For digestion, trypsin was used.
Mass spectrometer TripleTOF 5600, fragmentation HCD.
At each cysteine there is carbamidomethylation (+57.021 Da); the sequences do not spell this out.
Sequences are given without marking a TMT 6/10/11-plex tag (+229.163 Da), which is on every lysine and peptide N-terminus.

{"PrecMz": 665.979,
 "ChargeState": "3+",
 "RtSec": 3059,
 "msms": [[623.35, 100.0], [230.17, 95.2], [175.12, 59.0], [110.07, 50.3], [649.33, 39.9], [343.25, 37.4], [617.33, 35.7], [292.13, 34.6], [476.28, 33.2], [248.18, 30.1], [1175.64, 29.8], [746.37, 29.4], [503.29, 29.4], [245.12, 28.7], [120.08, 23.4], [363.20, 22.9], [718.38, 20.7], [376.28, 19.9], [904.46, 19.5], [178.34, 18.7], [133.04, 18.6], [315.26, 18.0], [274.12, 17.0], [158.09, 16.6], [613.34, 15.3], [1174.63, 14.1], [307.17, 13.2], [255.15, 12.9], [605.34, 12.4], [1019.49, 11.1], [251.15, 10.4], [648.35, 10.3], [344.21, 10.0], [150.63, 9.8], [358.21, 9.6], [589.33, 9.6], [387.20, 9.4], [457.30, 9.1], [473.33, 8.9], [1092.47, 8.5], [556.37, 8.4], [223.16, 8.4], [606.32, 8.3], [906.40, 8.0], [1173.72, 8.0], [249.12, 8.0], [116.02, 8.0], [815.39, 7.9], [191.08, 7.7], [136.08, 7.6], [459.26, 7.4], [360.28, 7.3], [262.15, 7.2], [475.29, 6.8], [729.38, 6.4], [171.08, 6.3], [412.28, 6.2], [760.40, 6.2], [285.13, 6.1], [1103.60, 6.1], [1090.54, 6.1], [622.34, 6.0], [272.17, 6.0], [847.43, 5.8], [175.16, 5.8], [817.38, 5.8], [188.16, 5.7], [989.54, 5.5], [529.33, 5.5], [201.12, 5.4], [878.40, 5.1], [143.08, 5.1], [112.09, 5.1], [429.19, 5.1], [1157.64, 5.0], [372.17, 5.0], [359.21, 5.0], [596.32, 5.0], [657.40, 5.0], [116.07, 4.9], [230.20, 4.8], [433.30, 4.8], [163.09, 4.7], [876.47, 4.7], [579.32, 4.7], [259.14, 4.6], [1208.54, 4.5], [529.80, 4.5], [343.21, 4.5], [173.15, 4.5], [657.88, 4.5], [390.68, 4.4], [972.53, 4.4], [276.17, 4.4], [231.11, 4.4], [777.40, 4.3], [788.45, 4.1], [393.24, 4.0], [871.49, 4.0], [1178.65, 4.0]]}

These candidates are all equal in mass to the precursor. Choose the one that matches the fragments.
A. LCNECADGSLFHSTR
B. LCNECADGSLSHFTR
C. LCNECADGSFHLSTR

C, sequence LCNECADGSFHLSTR.

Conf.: 0.99
Peak labels:
110.07  Imm-H
112.09  Imm-R-17
120.08  Imm-F
133.04  Imm-C(cam)
158.09  y1-17
175.12  y1
230.17  tag ion
259.14  y2-17
274.12  int(GSF-18)
276.17  y2
292.13  int(GSF)
307.17  y5^2+
315.26  a1
343.25  b1
363.20  y3
372.17  int(SFH)
429.19  int(GSFH)
459.26  y4-17
475.29  a2
476.28  y4
503.29  b2
589.33  a3
596.32  y5-17
613.34  y5
617.33  b3
718.38  a4
746.37  b4
760.40  y6
847.43  y7
904.46  y8
906.40  b5
1019.49  y9
1090.54  y10
1092.47  b7
Likely co-fragmented peptide: NLVTMTTAPR (2+), giving y2 272.17, y3 343.21, b2 457.30, b3 556.37, y7 777.40, y8 876.47